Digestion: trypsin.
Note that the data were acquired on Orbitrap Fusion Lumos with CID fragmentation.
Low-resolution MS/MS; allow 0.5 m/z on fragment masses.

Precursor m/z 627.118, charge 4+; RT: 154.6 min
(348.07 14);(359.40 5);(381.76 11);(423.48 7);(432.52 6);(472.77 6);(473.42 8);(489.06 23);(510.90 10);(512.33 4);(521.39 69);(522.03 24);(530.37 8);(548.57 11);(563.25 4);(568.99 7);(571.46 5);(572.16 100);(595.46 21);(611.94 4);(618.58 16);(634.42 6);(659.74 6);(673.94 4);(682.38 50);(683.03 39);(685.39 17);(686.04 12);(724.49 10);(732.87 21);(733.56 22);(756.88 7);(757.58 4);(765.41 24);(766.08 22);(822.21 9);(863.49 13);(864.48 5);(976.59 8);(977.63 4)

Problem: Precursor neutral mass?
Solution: Take the m/z, subtract 1.00728, multiply what remains by 4, and you get 2504.443 Da.

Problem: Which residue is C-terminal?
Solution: K = lysine.

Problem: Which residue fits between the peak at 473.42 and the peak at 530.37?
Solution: The spacing of 56.95 matches glycine (G), whose residue mass is 57.02.

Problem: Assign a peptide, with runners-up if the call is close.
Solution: (+229.16)-FSVATQIC(+57.02)NITPGK(+229.16)GPK(+229.16)
Conf.: confident, 99%

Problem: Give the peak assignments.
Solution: y2 at 473.42, y3 at 530.37, y6++ at 521.39, y7++ at 572.16, y9++ at 685.39, y10++ at 765.41, y10+++ at 510.90, y11++ at 822.21, y11+++ at 548.57, b3 at 563.25, b4 at 634.42, b6 at 863.49, b7 at 976.59, b8++ at 568.99, b10++ at 682.38, b11++ at 732.87, y3-H2O at 512.33, b6 isotope at 864.48, b7 isotope at 977.63

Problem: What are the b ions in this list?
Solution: b3, b4, b6, b7, b8, b10 and b11.